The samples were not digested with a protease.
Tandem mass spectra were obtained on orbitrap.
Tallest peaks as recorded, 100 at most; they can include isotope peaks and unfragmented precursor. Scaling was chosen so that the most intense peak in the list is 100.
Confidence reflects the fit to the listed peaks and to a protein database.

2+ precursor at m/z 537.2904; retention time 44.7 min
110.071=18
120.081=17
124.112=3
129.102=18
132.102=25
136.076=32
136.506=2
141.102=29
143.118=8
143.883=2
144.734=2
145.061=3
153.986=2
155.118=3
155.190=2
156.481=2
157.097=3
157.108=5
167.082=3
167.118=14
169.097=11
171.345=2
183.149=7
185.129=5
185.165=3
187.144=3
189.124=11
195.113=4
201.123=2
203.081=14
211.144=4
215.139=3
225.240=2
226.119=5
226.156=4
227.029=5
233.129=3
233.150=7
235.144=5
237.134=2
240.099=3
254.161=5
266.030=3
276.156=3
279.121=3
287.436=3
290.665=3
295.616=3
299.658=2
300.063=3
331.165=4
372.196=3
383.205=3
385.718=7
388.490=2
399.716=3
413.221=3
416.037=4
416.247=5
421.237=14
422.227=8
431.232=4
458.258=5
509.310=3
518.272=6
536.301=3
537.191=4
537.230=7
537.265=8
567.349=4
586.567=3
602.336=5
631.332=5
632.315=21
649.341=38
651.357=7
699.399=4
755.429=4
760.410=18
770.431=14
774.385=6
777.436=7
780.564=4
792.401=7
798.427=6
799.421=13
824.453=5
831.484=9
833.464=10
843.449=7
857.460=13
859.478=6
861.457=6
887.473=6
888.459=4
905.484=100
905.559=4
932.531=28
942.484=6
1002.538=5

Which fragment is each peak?
mz,ion
132.102,y1+ +L
189.124,y2+ +G
276.156,y3+ +S
905.484,y8+
1002.538,y9+ +P
169.097,b2+ +AP
651.357,b6+
798.427,b7+ +F
399.716,b7++
942.484,b9+ +SG
887.473,y8-H2O+
888.459,y8-NH3+
141.102,a2+
770.431,a7+
120.081,imm. F

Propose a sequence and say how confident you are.
APPRTQFSGL
Confidence: 99%

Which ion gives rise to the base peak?
For m/z 905.484, the assignment is y8+: the last 8 residues (PRTQFSGL), charge 1+.

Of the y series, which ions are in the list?
y1, y2, y3, y8 and y9.

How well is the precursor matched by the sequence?
-0.3 ppm, based on a calculated m/z of 537.2905.

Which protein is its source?
Lysosomal alpha-mannosidase (MAN2B1, O00754), residues 883 to 892.